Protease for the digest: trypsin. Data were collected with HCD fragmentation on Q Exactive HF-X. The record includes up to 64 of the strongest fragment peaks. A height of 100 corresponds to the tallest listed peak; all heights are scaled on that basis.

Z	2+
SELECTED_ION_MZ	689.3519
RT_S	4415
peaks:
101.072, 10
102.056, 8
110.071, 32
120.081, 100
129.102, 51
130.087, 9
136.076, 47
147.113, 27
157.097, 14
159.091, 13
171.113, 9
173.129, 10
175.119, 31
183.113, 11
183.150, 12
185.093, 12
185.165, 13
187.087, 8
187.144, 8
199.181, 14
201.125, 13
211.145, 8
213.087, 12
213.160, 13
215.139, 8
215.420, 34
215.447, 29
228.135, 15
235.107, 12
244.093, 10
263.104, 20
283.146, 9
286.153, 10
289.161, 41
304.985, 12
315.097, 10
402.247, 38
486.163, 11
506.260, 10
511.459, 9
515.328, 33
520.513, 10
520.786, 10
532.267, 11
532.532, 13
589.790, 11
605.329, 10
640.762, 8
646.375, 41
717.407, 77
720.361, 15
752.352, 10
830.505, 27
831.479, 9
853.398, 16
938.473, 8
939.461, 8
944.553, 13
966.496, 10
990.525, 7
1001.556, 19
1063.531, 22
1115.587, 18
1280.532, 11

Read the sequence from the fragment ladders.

The 2+ precursor ion, m/z 689.3519, has neutral mass 1376.689 Da.

The y series goes from the C-terminus, and its starting value is water plus a proton (19.018):
y1 175.119: +156.101 = R
y 289.161: +114.042 = a mass that would fit N, or G + G
y 402.247: +113.086 = L/I
y 515.328: +113.081 = L/I
y 646.375: +131.047 = M
y 717.407: +71.032 = A
y 830.505: +113.098 = L/I
y 944.553: +114.048 = N
y 1001.556: +57.003 = G
y 1115.587: +114.031 = N
Gap between the last y ion and the whole peptide (MH+): 262.11 = a gap consistent with D + F

Putting the steps together: (262.11 Da)NGNLAMLL(114.042 Da)R. This is not a full sequence. L stands for leucine or isoleucine, which have the same mass.

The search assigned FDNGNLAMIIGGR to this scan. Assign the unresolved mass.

The gap of 262.11 is FD, calculated 262.095.
The gap of 114.042 is GG, calculated 114.043.
The peptide's calculated mass is 1376.687 Da.

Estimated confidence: 0.99
Peak assignments: {"120.081": "immonium F", "175.119": "y1", "228.135": "IGG internal", "235.107": "a2", "263.104": "b2", "289.161": "y3", "402.247": "y4", "515.328": "y5", "646.375": "y6", "717.407": "y7", "830.505": "y8", "944.553": "y9", "1001.556": "y10", "1115.587": "y11"}